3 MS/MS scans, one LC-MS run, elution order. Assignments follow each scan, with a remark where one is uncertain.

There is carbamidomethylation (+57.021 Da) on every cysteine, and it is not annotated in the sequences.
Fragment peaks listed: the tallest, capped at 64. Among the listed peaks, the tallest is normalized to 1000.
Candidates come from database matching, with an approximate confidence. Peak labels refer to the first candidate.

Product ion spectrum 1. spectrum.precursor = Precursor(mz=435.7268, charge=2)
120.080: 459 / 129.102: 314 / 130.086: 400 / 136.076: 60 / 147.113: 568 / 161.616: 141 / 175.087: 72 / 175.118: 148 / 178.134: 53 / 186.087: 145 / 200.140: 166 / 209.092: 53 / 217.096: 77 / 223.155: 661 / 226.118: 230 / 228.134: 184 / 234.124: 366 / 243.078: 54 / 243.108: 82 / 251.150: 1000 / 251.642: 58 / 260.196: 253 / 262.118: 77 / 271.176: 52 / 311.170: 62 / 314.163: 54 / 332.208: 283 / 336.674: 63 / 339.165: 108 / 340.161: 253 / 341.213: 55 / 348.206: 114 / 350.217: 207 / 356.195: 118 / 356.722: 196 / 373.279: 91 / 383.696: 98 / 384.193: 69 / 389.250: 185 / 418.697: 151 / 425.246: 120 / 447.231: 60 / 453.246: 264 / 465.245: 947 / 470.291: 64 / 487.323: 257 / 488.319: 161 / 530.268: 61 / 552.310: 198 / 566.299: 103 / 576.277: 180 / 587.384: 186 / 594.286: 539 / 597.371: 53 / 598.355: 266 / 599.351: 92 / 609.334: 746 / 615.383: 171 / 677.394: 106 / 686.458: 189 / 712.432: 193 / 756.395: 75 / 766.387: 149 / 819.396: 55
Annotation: 120.08 -> F immonium, 136.08 -> Y immonium, 175.12 -> y1, 234.12 -> a2, 262.12 -> b2, 271.18 -> y2-NH3, 389.25 -> y3, 552.31 -> y4, 609.33 -> y5, 756.40 -> y6
Sequence: NFGYTLR (prob. 85%); else other (prob. 15%)
Looks chimeric with: HLVDEPQNLIK, 3+, precursor 435.91. Ions: 147.11 -> y1, 251.15 -> b2, 260.20 -> y2, 350.22 -> b3, 373.28 -> y3, 465.25 -> b4, 487.32 -> y4, 594.29 -> b5, 615.38 -> y5, 712.43 -> y6, 819.40 -> b7

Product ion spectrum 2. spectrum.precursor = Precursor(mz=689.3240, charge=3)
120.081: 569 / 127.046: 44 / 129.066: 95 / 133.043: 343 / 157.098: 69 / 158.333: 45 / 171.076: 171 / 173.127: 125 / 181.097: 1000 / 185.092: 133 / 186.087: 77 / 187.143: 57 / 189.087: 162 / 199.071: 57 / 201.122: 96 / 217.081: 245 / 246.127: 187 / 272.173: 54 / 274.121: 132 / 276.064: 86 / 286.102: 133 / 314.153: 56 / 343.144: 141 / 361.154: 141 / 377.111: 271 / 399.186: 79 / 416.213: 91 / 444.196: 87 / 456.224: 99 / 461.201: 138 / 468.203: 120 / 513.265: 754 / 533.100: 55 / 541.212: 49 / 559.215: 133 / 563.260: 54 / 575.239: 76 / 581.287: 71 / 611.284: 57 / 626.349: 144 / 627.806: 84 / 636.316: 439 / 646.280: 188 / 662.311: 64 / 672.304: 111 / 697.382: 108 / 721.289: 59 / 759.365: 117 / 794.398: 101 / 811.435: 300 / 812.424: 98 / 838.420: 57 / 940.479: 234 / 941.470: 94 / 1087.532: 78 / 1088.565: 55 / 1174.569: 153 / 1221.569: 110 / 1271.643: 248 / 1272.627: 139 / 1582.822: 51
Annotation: -
Sequence: no confident match

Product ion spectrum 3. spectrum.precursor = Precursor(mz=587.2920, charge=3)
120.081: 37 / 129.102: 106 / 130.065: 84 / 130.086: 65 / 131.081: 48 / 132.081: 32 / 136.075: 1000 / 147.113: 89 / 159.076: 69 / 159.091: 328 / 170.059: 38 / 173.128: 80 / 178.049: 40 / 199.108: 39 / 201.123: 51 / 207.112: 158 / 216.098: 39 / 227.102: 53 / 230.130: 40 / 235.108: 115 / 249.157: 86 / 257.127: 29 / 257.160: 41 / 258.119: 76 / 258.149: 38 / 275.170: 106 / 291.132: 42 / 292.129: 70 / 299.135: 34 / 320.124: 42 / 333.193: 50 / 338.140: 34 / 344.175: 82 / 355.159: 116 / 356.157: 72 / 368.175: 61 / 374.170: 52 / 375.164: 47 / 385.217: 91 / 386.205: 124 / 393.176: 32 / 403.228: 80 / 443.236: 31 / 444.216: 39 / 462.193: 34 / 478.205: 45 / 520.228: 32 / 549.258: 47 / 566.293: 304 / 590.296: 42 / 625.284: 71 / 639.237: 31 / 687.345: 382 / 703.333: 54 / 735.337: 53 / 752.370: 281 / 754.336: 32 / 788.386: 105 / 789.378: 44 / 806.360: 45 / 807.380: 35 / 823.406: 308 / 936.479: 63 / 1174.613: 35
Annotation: -
Sequence: no confident match

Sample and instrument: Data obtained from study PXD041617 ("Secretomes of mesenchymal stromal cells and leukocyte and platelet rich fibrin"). Sample source (organism): Homo sapiens. The study compares the secreted proteome of human bone marrow mesenchymal stromal cells with that of leukocyte- and platelet-rich fibrin, an established growth-factor therapy, in the context of wound healing and regeneration. Conditioned media from three donors per group were analysed by label-free quantitative proteomics, with an additional pooled sample per group. Conditioned media (48 h supplement-free culture or L-PRF), 3 kDa ultrafiltration, BCA assay, 10 µg protein trypsin digested; 0.5 µg peptides on Ultimate 3000 nano-LC with Orbitrap Exploris 480, label-free quantitation. Sample conditions: material: L-PRF conditioned medium; extract: conditioned medium, 3 kDa ultrafiltration. Proteins were proteolysed with trypsin. Fragmentation was done with HCD.